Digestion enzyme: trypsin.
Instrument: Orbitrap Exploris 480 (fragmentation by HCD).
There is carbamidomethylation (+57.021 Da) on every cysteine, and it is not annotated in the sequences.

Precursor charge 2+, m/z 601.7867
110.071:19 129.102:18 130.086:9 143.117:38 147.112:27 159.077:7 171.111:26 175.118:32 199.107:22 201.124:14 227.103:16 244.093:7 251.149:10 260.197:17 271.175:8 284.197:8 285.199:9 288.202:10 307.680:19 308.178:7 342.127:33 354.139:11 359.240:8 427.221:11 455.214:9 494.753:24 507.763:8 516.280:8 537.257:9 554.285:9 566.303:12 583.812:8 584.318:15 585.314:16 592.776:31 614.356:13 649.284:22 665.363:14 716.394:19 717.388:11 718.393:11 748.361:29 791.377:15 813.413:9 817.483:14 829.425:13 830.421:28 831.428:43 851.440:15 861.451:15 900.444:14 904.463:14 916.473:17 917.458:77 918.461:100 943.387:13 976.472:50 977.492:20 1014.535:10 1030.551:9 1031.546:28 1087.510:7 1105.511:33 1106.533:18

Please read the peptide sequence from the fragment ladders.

The uncharged mass of the precursor at m/z 601.7867 (2+) is 1201.559 Da.

Reading the y ions from the C-terminus, with water plus a proton (19.018) as the start:
y1 147.112: +128.094 = K
y2 260.197: +113.085 = L/I
y 748.361: +488.164 = a gap, not read here
y 861.451: +113.090 = L/I
y 976.472: +115.021 = D
y 1105.511: +129.039 = E
Gap from the last y ion to MH+: 97.06 = P

b ladder (N-terminus first), start = proton (1.007):
b2 227.103: +226.096 = a gap, perhaps E + P
b3 342.127: +115.024 = D
b4 455.214: +113.087 = L/I
b5 554.285: +99.071 = V
b 943.387: +389.102 = a gap, not read here
Gap between the last b ion and the whole peptide (MH+, less water): 241.17 = a gap, perhaps K + L/I

Putting the steps together: PEDLV[389.102 Da]LK. This is not a full sequence. L stands for leucine or isoleucine, which have the same mass.

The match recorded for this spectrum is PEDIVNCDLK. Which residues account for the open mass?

389.102 = NC[Carbamidomethyl]D (calculated 389.101)
Peptide mass: 1201.565 Da (calculated).

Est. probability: 99%
Marked peaks:
  129.102 y1-H2O
  130.086 y1-NH3
  147.112 y1
  199.107 a2
  227.103 b2
  260.197 y2
  342.127 b3
  427.221 a4
  455.214 b4
  554.285 b5
  592.776 p-H2O++
  748.361 y6
  861.451 y7
  943.387 b8
  976.472 y8
  1087.510 y9-H2O
  1105.511 y9